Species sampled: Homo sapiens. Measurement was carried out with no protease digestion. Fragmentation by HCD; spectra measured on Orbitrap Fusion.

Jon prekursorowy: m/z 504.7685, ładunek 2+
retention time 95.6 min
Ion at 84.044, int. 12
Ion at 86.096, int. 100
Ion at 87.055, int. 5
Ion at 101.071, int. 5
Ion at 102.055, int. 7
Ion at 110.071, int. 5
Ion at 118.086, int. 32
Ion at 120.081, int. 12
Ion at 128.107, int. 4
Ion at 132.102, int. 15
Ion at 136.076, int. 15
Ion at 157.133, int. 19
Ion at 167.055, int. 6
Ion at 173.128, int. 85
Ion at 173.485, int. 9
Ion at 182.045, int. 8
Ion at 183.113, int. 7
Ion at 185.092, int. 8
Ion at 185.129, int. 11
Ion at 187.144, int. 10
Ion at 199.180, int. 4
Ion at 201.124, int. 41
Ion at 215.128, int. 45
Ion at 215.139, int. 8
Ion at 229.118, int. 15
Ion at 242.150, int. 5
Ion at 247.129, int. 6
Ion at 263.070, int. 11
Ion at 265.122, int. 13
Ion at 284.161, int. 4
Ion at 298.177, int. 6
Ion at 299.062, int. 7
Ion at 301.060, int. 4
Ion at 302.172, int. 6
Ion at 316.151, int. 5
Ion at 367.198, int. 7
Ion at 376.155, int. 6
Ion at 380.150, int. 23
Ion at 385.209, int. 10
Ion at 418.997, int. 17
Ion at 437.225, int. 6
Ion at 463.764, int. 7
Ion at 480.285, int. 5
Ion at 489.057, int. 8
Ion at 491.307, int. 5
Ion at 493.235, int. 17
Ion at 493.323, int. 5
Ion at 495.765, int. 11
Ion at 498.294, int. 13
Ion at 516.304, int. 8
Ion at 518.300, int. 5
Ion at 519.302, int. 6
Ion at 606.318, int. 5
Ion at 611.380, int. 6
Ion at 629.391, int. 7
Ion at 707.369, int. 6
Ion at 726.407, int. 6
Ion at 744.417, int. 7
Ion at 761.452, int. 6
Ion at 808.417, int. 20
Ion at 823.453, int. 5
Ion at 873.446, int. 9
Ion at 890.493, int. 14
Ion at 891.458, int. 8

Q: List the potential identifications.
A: SLTTILDM[Oxidation]V
Confidence: firm, 99%

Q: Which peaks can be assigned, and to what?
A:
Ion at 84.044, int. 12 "unassigned"
Ion at 86.096, int. 100 "immonium L/I"
Ion at 87.055, int. 5 "unassigned"
Ion at 101.071, int. 5 "unassigned"
Ion at 102.055, int. 7 "unassigned"
Ion at 110.071, int. 5 "unassigned"
Ion at 118.086, int. 32 "y1"
Ion at 120.081, int. 12 "unassigned"
Ion at 128.107, int. 4 "unassigned"
Ion at 132.102, int. 15 "unassigned"
Ion at 136.076, int. 15 "unassigned"
Ion at 157.133, int. 19 "unassigned"
Ion at 167.055, int. 6 "unassigned"
Ion at 173.128, int. 85 "a2"
Ion at 173.485, int. 9 "unassigned"
Ion at 182.045, int. 8 "unassigned"
Ion at 183.113, int. 7 "b2-H2O"
Ion at 185.092, int. 8 "unassigned"
Ion at 185.129, int. 11 "unassigned"
Ion at 187.144, int. 10 "internal LT-CO"
Ion at 199.180, int. 4 "unassigned"
Ion at 201.124, int. 41 "b2"
Ion at 215.128, int. 45 "unassigned"
Ion at 215.139, int. 8 "internal LT"
Ion at 229.118, int. 15 "internal LD"
Ion at 242.150, int. 5 "unassigned"
Ion at 247.129, int. 6 "unassigned"
Ion at 263.070, int. 11 "internal DM[Oxidation]"
Ion at 265.122, int. 13 "y2"
Ion at 284.161, int. 4 "b3-H2O"
Ion at 298.177, int. 6 "unassigned"
Ion at 299.062, int. 7 "unassigned"
Ion at 301.060, int. 4 "unassigned"
Ion at 302.172, int. 6 "b3"
Ion at 316.151, int. 5 "y3-CH4SO"
Ion at 367.198, int. 7 "unassigned"
Ion at 376.155, int. 6 "internal LDM[Oxidation]"
Ion at 380.150, int. 23 "y3"
Ion at 385.209, int. 10 "b4-H2O"
Ion at 418.997, int. 17 "unassigned"
Ion at 437.225, int. 6 "unassigned"
Ion at 463.764, int. 7 "unassigned"
Ion at 480.285, int. 5 "unassigned"
Ion at 489.057, int. 8 "unassigned"
Ion at 491.307, int. 5 "unassigned"
Ion at 493.235, int. 17 "y4"
Ion at 493.323, int. 5 "unassigned"
Ion at 495.765, int. 11 "prec-H2O++"
Ion at 498.294, int. 13 "b5-H2O"
Ion at 516.304, int. 8 "b5"
Ion at 518.300, int. 5 "unassigned"
Ion at 519.302, int. 6 "unassigned"
Ion at 606.318, int. 5 "y5"
Ion at 611.380, int. 6 "b6-H2O"
Ion at 629.391, int. 7 "b6"
Ion at 707.369, int. 6 "y6"
Ion at 726.407, int. 6 "b7-H2O"
Ion at 744.417, int. 7 "b7"
Ion at 761.452, int. 6 "unassigned"
Ion at 808.417, int. 20 "y7"
Ion at 823.453, int. 5 "unassigned"
Ion at 873.446, int. 9 "b8-H2O"
Ion at 890.493, int. 14 "unassigned"
Ion at 891.458, int. 8 "b8"